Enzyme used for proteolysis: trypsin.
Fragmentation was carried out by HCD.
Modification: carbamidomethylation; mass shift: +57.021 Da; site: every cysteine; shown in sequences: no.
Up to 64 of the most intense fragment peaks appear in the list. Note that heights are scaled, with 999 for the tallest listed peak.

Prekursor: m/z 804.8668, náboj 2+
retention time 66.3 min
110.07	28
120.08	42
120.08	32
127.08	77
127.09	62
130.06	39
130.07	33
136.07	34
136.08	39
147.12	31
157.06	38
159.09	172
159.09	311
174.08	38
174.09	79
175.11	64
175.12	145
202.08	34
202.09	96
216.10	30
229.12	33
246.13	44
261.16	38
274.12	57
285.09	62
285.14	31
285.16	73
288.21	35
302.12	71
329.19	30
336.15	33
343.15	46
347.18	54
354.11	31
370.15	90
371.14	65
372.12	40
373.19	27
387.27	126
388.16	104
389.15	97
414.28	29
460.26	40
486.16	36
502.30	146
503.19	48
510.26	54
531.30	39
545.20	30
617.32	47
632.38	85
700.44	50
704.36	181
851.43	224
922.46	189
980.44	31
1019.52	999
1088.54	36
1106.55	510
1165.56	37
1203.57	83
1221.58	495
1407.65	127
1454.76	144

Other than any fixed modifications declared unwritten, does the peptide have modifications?
Yes, as follows: deamidation on N10.

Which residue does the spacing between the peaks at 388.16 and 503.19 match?
The observed gap, 115.03, agrees with the residue mass of aspartate (D), 115.03.

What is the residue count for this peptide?
Length: 14 residues.

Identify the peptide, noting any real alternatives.
NSWDSPAFSN[Deamidated]DVIR (0.99)

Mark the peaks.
{"y2 +IR": 288.21, "y3 +V": 387.27, "y4 +D": 502.30, "y5 +N[Deamidated]": 617.32, "y6 +S": 704.36, "y7 +F": 851.43, "y8 +A": 922.46, "y9 +P": 1019.52, "y9(2+)": 510.26, "y10 +S": 1106.55, "y11 +D": 1221.58, "y12 +W": 1407.65, "b3 +NSW": 388.16, "b4 +D": 503.19, "y10-18": 1088.54, "y11-18": 1203.57, "b3-18": 370.15, "b3-17": 371.14, "b4-17": 486.16, "int SWD": 389.15, "imm. F": 120.08}